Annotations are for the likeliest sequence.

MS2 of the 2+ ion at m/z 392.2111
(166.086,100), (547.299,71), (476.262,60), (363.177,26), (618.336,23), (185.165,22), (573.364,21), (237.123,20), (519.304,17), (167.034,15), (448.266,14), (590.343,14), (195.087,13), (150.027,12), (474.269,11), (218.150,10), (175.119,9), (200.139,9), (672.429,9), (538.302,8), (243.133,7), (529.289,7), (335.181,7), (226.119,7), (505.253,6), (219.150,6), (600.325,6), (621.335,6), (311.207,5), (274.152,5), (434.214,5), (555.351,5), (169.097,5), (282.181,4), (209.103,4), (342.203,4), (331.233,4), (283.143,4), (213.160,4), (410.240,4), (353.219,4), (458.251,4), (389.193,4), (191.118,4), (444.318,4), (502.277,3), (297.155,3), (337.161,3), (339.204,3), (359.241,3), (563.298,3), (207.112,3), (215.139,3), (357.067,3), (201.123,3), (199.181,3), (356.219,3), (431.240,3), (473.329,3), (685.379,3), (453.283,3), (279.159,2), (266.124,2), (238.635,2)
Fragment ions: y(1) (166.086) | b(6) (547.299) | b(5) (476.262) | b(4) (363.177) | b(7) (618.336) | y(2) (237.123) | a(6) (519.304) | a(5) (448.266) | a(7) (590.343) | b(2) (195.087) | b(6)-H2O (529.289) | a(4) (335.181) | internal GPA (226.119) | b(7)-H2O (600.325) | b(6)²⁺ (274.152) | internal PA (169.097) | internal PAI (282.181) | internal PAIA (353.219) | b(5)-H2O (458.251) | internal GPAI (339.204) | b(5)²⁺ (238.635)
Interpretation: HGPAIAAF, 95%
Mods: none; Monoisotopic mass: 782.4075 Da; Matched intensity: 62%; Backbone bonds with an ion: 5 of 7; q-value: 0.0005; Neutral mass: 782.408 Da; Peptide ends: one end was not made by the enzyme

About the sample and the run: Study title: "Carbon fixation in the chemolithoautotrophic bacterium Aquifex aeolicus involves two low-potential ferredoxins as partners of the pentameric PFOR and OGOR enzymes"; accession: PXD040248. Source organism: Aquifex aeolicus. Experimental condition: strain: VF5; material: cells; medium: SME mineral medium with thiosulfate under H2/CO2; time: late exponential phase; extract: total protein extract (5% SDS), S-Trap digestion. The proteins were cleaved with trypsin. Note that the data were acquired on Q Exactive with HCD fragmentation.